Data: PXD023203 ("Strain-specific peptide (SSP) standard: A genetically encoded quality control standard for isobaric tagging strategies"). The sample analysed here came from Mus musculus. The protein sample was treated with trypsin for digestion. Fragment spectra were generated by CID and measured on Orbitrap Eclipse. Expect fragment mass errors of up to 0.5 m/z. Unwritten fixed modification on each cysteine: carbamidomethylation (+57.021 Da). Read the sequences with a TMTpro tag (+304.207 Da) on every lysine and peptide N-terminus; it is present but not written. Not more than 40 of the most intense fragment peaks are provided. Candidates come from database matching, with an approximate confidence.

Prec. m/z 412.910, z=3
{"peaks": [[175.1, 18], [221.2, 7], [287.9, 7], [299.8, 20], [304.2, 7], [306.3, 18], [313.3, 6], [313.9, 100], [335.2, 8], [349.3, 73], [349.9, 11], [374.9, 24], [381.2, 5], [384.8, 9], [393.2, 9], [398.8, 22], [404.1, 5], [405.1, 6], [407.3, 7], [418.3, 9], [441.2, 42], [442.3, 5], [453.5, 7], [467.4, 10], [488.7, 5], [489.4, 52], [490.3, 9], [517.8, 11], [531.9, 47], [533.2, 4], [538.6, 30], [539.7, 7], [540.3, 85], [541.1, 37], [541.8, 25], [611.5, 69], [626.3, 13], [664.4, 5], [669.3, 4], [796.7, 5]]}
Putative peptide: LAHAVHER
Conf.: near certain, 99%
Modifications: only the fixed ones
Molecular formula: C48[13C]7H90N16[15N]2O14
Theoretical neutral mass: 1235.7059 Da
Intensity explained: 77%
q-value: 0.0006
From protein: Acyl-coenzyme A thioesterase 1 (Acot1, O55137)
Location: 120-127
Taxon: Mus musculus
Order not shown by the fragments: none
Interpreted peaks: 175.1: y1 | 221.2: y3(2+) | 304.2: y2 | 306.3: y5(2+) | 313.9: b3(2+) | 349.3: b4(2+) | 374.9: y6(2+) | 398.8: b5(2+) | 418.3: b1 | 441.2: y3 | 442.3: y3+i | 467.4: b6(2+) | 489.4: b2 | 490.3: b2+i | 531.9: b7(2+) | 540.3: y4 | 541.1: y4+i | 611.5: y5 | 626.3: b3